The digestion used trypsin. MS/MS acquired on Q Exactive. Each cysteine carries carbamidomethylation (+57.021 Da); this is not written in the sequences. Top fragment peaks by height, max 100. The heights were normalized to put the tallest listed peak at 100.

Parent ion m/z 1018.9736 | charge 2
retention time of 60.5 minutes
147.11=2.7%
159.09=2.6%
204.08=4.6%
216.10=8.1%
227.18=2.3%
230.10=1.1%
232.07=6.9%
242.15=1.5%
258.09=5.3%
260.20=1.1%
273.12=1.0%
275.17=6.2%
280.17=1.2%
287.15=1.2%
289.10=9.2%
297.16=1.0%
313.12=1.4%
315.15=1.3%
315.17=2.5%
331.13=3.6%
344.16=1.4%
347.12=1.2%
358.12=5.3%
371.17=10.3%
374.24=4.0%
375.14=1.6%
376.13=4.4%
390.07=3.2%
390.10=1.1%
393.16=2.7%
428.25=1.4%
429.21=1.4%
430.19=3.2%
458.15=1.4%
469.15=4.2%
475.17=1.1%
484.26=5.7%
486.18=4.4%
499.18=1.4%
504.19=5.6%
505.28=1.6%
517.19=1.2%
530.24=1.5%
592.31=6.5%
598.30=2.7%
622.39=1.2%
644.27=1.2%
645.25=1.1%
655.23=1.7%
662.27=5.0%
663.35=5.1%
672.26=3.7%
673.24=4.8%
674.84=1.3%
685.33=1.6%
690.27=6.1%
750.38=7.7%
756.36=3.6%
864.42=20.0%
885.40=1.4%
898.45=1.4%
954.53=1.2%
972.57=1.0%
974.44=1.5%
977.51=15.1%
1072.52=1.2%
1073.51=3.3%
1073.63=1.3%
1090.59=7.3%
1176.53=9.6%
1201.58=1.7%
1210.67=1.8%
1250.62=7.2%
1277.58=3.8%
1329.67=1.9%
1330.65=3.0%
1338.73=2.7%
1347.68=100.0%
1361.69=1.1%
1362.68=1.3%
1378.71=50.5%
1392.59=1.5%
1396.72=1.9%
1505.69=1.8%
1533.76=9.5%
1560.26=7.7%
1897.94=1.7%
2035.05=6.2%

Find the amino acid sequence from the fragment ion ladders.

The 2+ precursor ion, m/z 1018.9736, has neutral mass 2035.933 Da.

y ladder (C-terminus first), start = water + proton (19.018):
y1 147.11: +128.09 = K
y? 275.17: +128.06 = a gap that may be Q, or A + G (this step gives no order)
y? 374.24: +99.07 = V
y? 505.28: +131.04 = M
y? 592.31: +87.03 = S
y? 663.35: +71.04 = A
y? 750.38: +87.03 = S
y? 864.42: +114.04 = N
y? 977.51: +113.09 = L/I
y? 1090.59: +113.08 = L/I
y? 1250.62: +160.03 = C(+57.02)
y? 1347.68: +97.06 = P
y? 1533.76: +186.08 = W
The last y ion falls 503.18 short of MH+, which corresponds to a stretch that the mass alone does not identify

Starting from a proton (1.007), the b series reads from the N-terminus:
b2 232.07: +231.06 = a gap that may be A + C(+57.02) (this step gives no order)
b3 289.10: +57.03 = G
b4 376.13: +87.03 = S
b5 504.19: +128.06 = Q
b6 690.27: +186.08 = W

So far the sequence reads [231.06 Da]GSQWPCLLNSASMV[128.06 Da]K, with masses in place of the unread parts. Any L could be I.

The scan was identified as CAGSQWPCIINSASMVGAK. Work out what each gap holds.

- C(+57.02)A: calculated 231.068, observed 231.06
- GA: calculated 128.059, observed 128.06
The peptide's calculated mass is 2035.928 Da.

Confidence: 99%
Marked peaks: y13 1347.68, y9 864.42, y10 977.51, int. PCI 371.17, y14 1533.76, b3 289.10, int. SQ 216.10, y8 750.38, y11 1090.59, y12 1250.62, b2 232.07, y6 592.31, y3 275.17, b6 690.27, int. PCII 484.26, b5 504.19, b4-H2O 358.12, int. PC 258.09, y7 663.35, a6 662.27, b6-NH3 673.24, a2 204.08, b4 376.13, b5-H2O 486.18, y4 374.24, b6-H2O 672.26, y13-NH3 1330.65, y1 147.11, int. PCIIN 598.30, immonium W 159.09, int. INS 315.17, int. II 227.18, y13-H2O 1329.67, int. PCIINS 685.33, y5 505.28, int. IINS 428.25, int. AGSQ 344.16, int. QW 315.15, int. QW-CO 287.15, int. PC-CO 230.10, int. GSQ 273.12, int. INS-H2O 297.16
Probable co-eluting peptide: GNITFLDTPGHEAFTMMR (2+), giving y7 885.40, y10 1176.53, y11 1277.58, y13 1505.69